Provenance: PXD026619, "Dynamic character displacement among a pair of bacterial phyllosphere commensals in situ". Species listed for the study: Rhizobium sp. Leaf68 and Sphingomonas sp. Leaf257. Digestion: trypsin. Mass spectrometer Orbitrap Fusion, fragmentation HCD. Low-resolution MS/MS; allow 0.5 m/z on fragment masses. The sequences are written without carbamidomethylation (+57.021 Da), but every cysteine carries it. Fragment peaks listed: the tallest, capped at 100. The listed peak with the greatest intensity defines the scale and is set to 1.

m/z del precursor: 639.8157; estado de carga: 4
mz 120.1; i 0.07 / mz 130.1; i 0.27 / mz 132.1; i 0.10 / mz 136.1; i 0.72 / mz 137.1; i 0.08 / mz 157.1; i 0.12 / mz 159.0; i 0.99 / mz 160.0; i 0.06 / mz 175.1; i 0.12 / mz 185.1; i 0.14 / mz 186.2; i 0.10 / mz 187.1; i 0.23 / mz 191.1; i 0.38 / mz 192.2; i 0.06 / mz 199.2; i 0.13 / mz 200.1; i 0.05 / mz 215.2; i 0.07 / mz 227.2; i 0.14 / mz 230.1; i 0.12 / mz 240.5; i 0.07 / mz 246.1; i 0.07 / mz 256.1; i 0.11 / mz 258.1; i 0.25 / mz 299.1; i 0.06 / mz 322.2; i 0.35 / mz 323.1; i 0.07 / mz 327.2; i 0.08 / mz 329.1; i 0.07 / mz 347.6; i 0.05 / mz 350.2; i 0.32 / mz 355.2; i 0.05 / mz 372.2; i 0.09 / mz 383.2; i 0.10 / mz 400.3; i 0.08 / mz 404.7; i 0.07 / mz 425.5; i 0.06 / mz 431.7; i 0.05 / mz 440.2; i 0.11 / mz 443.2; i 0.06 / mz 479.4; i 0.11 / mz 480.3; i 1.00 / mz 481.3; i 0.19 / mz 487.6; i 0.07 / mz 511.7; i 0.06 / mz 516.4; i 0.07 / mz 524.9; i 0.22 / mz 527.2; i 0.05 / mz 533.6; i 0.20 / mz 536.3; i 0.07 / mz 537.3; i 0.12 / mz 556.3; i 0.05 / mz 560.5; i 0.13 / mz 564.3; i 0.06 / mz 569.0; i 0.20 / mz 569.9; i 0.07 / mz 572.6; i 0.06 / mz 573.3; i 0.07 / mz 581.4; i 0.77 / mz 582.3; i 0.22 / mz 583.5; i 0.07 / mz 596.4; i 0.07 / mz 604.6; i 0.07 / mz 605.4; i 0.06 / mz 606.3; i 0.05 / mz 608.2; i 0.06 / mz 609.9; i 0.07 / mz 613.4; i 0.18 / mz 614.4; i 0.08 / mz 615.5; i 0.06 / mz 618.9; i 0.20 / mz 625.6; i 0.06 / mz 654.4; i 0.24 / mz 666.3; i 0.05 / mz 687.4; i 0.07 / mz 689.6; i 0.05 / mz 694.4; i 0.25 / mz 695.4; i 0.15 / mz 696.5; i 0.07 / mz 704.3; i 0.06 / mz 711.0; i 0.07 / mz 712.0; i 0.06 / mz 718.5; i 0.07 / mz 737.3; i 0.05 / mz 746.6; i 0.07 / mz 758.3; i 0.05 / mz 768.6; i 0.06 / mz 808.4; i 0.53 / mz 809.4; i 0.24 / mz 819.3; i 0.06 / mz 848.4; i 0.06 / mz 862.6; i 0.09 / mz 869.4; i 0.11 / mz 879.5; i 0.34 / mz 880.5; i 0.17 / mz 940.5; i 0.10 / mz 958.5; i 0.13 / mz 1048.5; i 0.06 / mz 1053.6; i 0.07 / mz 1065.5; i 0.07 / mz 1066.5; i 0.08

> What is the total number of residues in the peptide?
It contains 22 residues.

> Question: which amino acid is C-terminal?
R, that is, arginine.

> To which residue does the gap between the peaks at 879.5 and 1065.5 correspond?
The step is 186.0; tryptophan (W) has residue mass 186.1 and matches it.

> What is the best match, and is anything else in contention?
YWEYGHETVAAIAWANITPHAR
Estimated confidence: 0.99

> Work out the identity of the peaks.
ion	m/z
imm. Y	136.1
y1-H2O	157.1
imm. W	159.0
y1	175.1
y2	246.1
a2	322.2
b2	350.2
y3	383.2
y8++	440.2
y4	480.3
y4 M+1	481.3
y9++ or b8++	533.6
y5-NH3	564.3
y5	581.4
y5 M+1	582.3
b10++	618.9
b11++	654.4
y6	694.4
b12++	711.0
y7	808.4
y7 M+1	809.4
y8-NH3	862.6
y8	879.5
y8 M+1	880.5
y18++	958.5
y9	1065.5
b8	1066.5

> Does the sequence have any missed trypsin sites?
It has none.

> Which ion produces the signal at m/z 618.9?
Assignment for m/z 618.9: b10++, i.e. the first 10 residues (YWEYGHETVA), charge 2+.